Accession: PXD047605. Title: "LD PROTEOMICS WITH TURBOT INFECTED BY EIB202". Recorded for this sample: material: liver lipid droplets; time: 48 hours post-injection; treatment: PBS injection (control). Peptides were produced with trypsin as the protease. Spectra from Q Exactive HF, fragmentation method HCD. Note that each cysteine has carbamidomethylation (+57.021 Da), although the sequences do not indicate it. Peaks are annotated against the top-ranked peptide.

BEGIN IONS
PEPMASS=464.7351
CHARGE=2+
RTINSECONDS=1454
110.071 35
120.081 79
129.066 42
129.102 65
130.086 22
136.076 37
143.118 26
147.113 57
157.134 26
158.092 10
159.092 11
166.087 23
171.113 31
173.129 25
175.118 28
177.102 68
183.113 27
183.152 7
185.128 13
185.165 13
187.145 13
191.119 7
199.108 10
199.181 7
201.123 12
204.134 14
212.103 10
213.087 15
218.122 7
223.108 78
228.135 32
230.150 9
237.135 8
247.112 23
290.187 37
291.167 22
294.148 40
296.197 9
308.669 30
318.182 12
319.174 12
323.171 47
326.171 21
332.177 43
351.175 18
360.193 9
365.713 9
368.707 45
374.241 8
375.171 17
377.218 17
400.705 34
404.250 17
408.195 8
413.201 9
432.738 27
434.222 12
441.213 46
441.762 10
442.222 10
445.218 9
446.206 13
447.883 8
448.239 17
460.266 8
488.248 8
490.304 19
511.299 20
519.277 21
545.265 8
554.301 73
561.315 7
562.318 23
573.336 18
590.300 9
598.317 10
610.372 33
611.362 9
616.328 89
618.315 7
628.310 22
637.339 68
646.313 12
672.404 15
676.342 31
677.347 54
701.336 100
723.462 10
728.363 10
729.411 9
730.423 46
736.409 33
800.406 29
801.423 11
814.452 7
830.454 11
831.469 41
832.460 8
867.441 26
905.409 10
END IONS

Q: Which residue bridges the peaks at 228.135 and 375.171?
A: The match is methionine (M) with oxidation: gap 147.036, residue mass 147.035.

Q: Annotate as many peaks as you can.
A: y1 +K at 147.113, y2 +M(ox) at 294.148, y3 +F at 441.213, y4 +L at 554.301, y5 +M(ox) at 701.336, y5(2+) at 351.175, y6 +V at 800.406, y6(2+) at 400.705, b2 +GA at 129.066, b3 +V at 228.135, b4 +M(ox) at 375.171, b5 +L at 488.248, y1-18 at 129.102, y1-17 at 130.086, y2-64 at 230.150, y3-64 at 377.218, y4-64 at 490.304, y5-64 at 637.339, y5-64(2+) at 319.174, y6-64 at 736.409, y6-64(2+) at 368.707, precursor-64(2+) at 432.738, internal VM(ox)L at 360.193, internal M(ox)LF at 408.195, imm(F) at 120.081

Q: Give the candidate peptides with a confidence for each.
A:
* GAVM(ox)LFM(ox)K: 99%

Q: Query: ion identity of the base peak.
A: Ion y5 is the peak at m/z 701.336: the last 5 residues (MLFMK), charge 1+.

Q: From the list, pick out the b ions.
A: b2, b3, b4 and b5.

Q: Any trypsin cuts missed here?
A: No.